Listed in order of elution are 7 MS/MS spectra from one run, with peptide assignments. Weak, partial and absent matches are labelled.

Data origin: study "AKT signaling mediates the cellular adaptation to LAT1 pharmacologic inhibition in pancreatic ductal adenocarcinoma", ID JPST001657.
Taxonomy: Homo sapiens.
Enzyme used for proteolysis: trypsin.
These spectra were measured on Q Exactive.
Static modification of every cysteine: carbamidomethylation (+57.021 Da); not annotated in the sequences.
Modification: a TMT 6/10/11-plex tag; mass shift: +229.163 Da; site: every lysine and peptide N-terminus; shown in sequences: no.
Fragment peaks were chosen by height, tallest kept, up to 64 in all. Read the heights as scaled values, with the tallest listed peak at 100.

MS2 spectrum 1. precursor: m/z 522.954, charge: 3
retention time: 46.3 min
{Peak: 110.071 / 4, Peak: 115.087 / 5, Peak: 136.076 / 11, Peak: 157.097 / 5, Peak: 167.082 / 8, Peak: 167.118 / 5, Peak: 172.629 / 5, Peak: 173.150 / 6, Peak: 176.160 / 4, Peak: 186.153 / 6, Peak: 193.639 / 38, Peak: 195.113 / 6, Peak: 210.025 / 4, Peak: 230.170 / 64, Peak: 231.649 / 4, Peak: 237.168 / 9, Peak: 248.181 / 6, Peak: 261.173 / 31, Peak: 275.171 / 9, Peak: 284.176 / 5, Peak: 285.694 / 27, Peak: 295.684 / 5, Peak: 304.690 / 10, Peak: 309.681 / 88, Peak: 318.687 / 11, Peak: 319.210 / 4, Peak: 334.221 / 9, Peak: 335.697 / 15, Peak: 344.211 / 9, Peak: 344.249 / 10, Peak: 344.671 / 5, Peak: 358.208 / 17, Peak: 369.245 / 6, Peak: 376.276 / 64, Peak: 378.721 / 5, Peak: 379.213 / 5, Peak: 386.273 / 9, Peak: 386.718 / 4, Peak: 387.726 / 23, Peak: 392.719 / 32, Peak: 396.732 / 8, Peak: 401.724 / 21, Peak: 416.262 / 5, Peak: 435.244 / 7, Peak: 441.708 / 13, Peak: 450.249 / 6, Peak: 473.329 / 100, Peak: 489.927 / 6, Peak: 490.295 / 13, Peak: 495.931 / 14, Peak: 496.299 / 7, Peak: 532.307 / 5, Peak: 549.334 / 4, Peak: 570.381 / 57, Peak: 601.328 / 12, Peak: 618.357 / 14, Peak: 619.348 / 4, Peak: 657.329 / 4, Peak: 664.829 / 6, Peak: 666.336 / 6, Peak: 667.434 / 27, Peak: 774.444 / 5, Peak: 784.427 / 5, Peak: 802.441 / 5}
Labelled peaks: {"136.08": "immonium Y", "167.12": "internal-PP-CO", "193.64": "b1²⁺", "195.11": "internal-PP", "230.17": "whole tag", "237.17": "y2²⁺", "275.17": "b2²⁺", "285.69": "y3²⁺", "309.68": "b3-H3PO4²⁺", "334.22": "y4²⁺", "358.21": "b4-H3PO4²⁺", "376.28": "y1", "386.27": "b1", "401.72": "b5-H3PO4²⁺", "441.71": "b5-H2O²⁺", "450.25": "b6-H3PO4²⁺", "473.33": "y2", "490.30": "prec-H3PO4³⁺", "532.31": "b2-NH3", "549.33": "b2", "570.38": "y3", "618.36": "b3-H3PO4", "667.43": "y4", "802.44": "b5-H3PO4"}
Top hit: RYS[+79.9663]PSPPPK, 98%

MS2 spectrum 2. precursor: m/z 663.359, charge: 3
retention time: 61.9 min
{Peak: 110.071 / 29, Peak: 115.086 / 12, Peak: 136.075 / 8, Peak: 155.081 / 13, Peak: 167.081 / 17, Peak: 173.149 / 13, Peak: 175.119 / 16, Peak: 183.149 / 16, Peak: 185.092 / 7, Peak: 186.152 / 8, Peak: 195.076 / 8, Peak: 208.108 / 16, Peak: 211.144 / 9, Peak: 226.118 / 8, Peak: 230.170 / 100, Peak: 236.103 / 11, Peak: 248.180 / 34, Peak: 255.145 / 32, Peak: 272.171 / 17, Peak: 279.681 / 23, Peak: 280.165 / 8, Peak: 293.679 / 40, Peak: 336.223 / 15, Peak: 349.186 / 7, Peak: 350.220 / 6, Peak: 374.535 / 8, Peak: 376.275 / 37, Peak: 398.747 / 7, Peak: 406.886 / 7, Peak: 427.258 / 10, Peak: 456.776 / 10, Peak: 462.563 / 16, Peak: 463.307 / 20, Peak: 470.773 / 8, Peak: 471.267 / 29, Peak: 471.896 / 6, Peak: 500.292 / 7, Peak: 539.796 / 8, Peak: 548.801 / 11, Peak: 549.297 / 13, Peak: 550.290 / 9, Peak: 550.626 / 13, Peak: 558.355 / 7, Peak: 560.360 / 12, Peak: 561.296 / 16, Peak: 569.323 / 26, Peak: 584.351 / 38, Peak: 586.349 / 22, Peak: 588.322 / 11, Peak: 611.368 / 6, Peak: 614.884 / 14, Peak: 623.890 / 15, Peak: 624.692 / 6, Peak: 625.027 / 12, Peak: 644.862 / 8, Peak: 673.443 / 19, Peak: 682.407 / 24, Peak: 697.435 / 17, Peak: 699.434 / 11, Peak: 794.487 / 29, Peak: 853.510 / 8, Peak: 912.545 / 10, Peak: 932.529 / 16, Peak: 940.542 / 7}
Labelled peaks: {"175.12": "y1", "230.17": "whole tag", "255.15": "y2-NH3", "272.17": "y2", "293.68": "b3²⁺", "350.22": "b4²⁺", "398.75": "b5²⁺", "427.26": "b6²⁺", "470.77": "b7²⁺", "471.27": "y4", "548.80": "b9-H3PO4²⁺", "558.36": "a3", "569.32": "b3-NH3", "584.35": "y5", "586.35": "b3", "682.41": "b4-NH3", "697.44": "y6", "699.43": "b4", "794.49": "y7", "853.51": "b6", "912.55": "a7", "940.54": "b7"}
Top hit: RAELPGSSS[+79.9663]PLLAQPR, 80% / RAELPGSS[+79.9663]SPLLAQPR, 20%
The doubt is over which residue is modified.

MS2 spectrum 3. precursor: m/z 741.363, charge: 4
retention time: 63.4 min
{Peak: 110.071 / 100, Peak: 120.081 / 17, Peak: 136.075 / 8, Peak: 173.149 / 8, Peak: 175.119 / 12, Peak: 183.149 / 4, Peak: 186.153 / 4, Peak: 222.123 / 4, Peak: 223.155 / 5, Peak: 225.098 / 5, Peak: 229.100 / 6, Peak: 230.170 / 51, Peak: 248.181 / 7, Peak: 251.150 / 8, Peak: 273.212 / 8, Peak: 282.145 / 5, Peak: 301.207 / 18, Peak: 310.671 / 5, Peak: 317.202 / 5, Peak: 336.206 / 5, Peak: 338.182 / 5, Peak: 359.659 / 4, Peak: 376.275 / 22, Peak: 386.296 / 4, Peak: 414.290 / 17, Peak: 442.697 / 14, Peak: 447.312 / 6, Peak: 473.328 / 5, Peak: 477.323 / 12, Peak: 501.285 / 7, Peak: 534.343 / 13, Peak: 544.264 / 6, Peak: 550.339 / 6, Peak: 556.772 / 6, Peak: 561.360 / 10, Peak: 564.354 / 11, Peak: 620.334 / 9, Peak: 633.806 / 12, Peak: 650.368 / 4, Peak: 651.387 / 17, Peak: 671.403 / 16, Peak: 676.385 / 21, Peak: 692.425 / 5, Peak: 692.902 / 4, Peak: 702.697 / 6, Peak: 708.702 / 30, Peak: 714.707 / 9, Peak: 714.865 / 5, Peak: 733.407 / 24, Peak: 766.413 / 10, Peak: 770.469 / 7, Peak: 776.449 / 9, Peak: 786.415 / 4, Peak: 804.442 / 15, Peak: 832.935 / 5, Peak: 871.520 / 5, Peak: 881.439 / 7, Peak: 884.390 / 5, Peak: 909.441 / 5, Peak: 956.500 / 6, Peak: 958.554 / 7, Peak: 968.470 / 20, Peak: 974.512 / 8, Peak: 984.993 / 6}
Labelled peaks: {"110.07": "immonium H", "120.08": "immonium F", "223.16": "internal-HL-CO", "225.10": "internal-HS", "230.17": "whole tag", "251.15": "internal-HL", "273.21": "a1", "301.21": "b1", "338.18": "internal-HLS", "376.28": "y1", "386.30": "a2", "414.29": "b2", "477.32": "y2", "544.26": "y8-H2O²⁺", "561.36": "b3", "564.35": "y3", "651.39": "y4", "676.39": "b4", "733.41": "b5", "766.41": "y5", "776.45": "a6", "804.44": "b6", "881.44": "y6", "968.47": "y7", "974.51": "b8-H3PO4"}
Top hit: AIFDGAST[+79.9663]PTHHLSLHSDDSSTK, 55% / AIFDGAS[+79.9663]TPTHHLSLHSDDSSTK, 15% / AIFDGASTPTHHLS[+79.9663]LHSDDSSTK, 10% / AIFDGASTPT[+79.9663]HHLSLHSDDSSTK, 10%
The doubt is over which residue is modified.

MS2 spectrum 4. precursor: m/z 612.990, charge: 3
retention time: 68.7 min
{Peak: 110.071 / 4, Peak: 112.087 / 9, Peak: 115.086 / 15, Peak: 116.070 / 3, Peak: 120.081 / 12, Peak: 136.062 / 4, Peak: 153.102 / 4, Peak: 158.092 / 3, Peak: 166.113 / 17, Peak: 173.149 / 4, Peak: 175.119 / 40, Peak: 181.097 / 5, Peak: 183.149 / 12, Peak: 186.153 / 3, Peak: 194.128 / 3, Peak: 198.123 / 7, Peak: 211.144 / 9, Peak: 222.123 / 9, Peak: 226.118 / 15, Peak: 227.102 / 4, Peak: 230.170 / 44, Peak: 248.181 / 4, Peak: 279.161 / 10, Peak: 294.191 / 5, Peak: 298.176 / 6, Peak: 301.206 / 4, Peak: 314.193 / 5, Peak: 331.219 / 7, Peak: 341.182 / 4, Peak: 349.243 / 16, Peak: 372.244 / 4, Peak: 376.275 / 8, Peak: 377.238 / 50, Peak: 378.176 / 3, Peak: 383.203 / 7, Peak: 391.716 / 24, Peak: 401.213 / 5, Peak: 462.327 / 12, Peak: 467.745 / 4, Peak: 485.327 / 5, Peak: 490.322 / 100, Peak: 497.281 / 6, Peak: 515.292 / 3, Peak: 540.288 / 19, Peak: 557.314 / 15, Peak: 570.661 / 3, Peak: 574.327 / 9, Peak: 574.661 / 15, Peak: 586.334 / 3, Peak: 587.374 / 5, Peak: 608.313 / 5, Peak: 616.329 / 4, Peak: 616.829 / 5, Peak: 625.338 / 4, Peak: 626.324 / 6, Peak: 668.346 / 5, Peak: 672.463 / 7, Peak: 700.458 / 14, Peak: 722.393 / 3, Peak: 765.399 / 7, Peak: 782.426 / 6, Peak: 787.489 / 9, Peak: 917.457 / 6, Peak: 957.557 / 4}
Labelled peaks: {"112.09": "immonium R-NH3", "120.08": "immonium F", "158.09": "y1-NH3", "166.11": "y2²⁺", "175.12": "y1", "183.15": "internal-LP-CO", "198.12": "internal-PQ-CO", "211.14": "internal-LP", "222.12": "y3-NH3²⁺", "226.12": "internal-PQ", "227.10": "internal-PE", "230.17": "whole tag", "279.16": "y4²⁺", "298.18": "internal-PIS", "314.19": "y2-NH3", "331.22": "y2", "349.24": "a1", "377.24": "b1", "383.20": "y6-NH3²⁺", "391.72": "y6²⁺", "462.33": "a2", "490.32": "b2", "540.29": "y4-NH3", "557.31": "y4", "587.37": "b3", "608.31": "internal-PQPER", "625.34": "y11-H3PO4²⁺", "668.35": "y5-NH3", "672.46": "a4", "700.46": "b4", "765.40": "y6-NH3", "782.43": "y6", "787.49": "b5", "957.56": "b7-H3PO4"}
Top hit: FLPISST[+79.9663]PQPERR, 70% / FLPISS[+79.9663]TPQPERR, 25%
The doubt is over which residue is modified.

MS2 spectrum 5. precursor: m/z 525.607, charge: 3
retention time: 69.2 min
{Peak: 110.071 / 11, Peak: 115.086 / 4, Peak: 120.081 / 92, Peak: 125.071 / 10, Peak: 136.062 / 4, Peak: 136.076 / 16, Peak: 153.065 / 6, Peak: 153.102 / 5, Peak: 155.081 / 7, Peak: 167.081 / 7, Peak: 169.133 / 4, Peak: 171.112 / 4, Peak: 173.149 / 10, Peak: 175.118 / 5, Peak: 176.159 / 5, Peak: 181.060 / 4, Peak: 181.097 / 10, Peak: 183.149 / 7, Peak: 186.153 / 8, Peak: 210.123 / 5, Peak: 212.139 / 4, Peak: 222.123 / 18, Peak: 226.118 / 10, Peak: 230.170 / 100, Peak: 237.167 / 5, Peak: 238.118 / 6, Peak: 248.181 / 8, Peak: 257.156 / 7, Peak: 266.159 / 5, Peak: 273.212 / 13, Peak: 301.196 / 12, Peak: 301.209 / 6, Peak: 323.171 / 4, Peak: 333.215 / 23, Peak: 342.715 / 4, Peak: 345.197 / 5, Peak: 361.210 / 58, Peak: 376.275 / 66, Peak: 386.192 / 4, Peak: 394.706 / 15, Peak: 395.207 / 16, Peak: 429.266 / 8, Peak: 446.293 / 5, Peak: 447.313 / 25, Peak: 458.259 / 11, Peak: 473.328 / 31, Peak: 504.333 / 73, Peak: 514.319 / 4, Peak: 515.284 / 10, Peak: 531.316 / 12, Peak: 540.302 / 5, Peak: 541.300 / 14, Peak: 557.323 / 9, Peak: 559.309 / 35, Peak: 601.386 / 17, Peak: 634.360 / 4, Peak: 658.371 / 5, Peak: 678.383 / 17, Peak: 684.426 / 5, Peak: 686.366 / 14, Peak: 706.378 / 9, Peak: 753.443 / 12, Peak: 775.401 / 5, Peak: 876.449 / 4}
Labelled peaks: {"120.08": "immonium F", "155.08": "internal-PG", "226.12": "internal-PGA", "230.17": "whole tag", "301.20": "y4²⁺", "333.22": "a1", "342.72": "y5-H3PO4²⁺", "361.21": "b1", "376.28": "y1", "447.31": "y2", "458.26": "b2", "504.33": "y3", "531.32": "a3", "541.30": "b3-H2O", "559.31": "b3", "601.39": "y4", "678.38": "a4", "684.43": "y5-H3PO4", "706.38": "b4", "775.40": "b5-H2O", "876.45": "b6-H3PO4"}
Top hit: MPTFST[+79.9663]PGAK, 85% / MPTFS[+79.9663]TPGAK, 15%
The doubt is over which residue is modified.

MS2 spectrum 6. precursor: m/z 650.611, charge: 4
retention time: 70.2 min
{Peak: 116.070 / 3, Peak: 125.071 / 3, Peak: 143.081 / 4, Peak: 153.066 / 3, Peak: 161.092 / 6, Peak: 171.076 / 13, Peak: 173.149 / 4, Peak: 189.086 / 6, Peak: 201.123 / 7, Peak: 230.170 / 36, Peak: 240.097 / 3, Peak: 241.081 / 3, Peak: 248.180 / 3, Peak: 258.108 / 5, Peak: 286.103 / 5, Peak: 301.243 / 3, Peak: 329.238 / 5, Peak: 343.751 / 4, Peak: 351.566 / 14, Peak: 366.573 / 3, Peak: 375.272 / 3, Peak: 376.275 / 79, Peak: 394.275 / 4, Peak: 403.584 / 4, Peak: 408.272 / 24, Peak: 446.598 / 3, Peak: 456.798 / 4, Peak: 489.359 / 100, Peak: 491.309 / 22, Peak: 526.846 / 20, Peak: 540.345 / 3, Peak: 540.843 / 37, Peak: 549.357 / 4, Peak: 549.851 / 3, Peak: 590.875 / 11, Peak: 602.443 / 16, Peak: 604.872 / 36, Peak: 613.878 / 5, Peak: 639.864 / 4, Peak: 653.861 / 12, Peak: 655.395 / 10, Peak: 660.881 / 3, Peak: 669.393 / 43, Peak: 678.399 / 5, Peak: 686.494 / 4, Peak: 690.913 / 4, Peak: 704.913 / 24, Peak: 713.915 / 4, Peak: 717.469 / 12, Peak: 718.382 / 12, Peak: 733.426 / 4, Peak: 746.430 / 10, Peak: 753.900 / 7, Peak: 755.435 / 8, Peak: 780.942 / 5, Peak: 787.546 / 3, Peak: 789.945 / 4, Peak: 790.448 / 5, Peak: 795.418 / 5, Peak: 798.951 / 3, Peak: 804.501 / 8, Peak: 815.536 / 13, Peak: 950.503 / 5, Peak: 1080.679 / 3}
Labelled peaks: {"161.09": "internal-TS-CO", "171.08": "internal-TS-H2O", "189.09": "internal-TS", "230.17": "whole tag", "240.10": "internal-QE-H2O", "258.11": "internal-QE", "301.24": "a1", "329.24": "b1", "343.75": "b2²⁺", "376.28": "y1", "408.27": "b3²⁺", "456.80": "b4²⁺", "489.36": "y2", "491.31": "b5-H3PO4²⁺", "540.84": "b6-H3PO4²⁺", "602.44": "y3", "604.87": "b7-H3PO4²⁺", "653.86": "b7²⁺", "669.39": "b8-H3PO4²⁺", "686.49": "b2", "704.91": "b9-H3PO4²⁺", "717.47": "y4", "718.38": "b8²⁺", "753.90": "b9²⁺", "755.44": "b10-H3PO4²⁺", "787.55": "a3", "795.42": "b10-H2O²⁺", "798.95": "b11-H3PO4²⁺", "804.50": "y5", "815.54": "b3", "950.50": "b14-H3PO4²⁺", "1080.68": "b6-H3PO4"}
Top hit: VKEPS[+79.9663]VQEATSTSDILK, 99%

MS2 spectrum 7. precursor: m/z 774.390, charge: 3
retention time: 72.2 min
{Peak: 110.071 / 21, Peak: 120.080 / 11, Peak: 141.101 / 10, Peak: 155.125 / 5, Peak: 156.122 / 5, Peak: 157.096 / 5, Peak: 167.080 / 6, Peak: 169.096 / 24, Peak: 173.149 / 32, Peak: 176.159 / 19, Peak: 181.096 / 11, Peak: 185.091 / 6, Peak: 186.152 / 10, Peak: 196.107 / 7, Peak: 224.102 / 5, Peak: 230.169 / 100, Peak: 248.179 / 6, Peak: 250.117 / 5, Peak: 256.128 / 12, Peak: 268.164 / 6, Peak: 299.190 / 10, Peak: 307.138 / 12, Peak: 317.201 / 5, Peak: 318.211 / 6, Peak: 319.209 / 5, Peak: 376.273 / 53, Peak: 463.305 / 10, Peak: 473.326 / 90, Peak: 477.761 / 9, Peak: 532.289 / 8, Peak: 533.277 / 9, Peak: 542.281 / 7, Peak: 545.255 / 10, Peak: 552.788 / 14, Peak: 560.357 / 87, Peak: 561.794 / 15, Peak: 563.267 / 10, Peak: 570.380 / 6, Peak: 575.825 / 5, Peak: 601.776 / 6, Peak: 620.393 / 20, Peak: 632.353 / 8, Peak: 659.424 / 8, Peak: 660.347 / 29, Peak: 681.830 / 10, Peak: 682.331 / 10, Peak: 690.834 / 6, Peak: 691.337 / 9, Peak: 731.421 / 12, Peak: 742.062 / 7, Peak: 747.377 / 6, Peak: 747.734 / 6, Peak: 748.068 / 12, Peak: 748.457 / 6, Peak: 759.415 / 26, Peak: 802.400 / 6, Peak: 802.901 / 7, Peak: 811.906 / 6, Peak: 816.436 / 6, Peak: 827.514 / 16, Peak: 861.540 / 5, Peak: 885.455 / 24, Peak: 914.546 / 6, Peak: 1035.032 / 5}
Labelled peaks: {"120.08": "immonium F", "230.17": "whole tag", "317.20": "b1", "376.27": "y1", "473.33": "y2", "545.26": "b3-H2O", "552.79": "b6-H3PO4²⁺", "563.27": "b3", "601.78": "b6²⁺", "620.39": "y3", "681.83": "b8-H3PO4²⁺", "682.33": "b8-H3PO4²⁺ iso1", "731.42": "y4-NH3", "748.46": "y4", "802.40": "b10-H3PO4²⁺", "802.90": "b10-H3PO4²⁺ iso1", "861.54": "y5"}
Top hit: SMDKS[+79.9663]DEELQFPK, 75% / S[+79.9663]MDKSDEELQFPK, 10%
The doubt is over which residue is modified.